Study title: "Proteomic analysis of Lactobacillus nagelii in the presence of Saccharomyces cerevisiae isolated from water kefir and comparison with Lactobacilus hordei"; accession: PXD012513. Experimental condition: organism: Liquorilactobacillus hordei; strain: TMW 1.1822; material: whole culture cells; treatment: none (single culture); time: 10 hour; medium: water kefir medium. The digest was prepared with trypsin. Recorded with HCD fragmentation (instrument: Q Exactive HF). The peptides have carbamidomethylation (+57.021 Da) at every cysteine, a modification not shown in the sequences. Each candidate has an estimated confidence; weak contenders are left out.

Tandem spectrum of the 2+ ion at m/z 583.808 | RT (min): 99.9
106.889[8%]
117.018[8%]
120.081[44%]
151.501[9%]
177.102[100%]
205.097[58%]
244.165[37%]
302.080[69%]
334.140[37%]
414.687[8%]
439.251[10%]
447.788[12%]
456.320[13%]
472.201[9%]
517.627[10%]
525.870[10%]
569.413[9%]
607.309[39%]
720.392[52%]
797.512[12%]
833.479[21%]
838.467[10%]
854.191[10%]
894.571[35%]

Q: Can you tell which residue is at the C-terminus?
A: It is lysine (K).

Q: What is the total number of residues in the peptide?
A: Residues: 10.

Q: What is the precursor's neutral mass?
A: In daltons, 1165.601, from (m/z − 1.00728) × 2.

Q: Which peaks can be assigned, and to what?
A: 244.165 = y2 | 607.309 = y5 | 720.392 = y6 | 833.479 = y7 | 205.097 = b2 | 334.140 = b3 | 177.102 = a2 | 120.081 = imm. F

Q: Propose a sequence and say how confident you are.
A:
- GFEILTDFPK	99%

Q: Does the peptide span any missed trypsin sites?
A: Missed cleavages: none.

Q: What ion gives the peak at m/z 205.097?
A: You are looking at b2 at m/z 205.097, which corresponds to the first 2 residues (GF), charge 1+.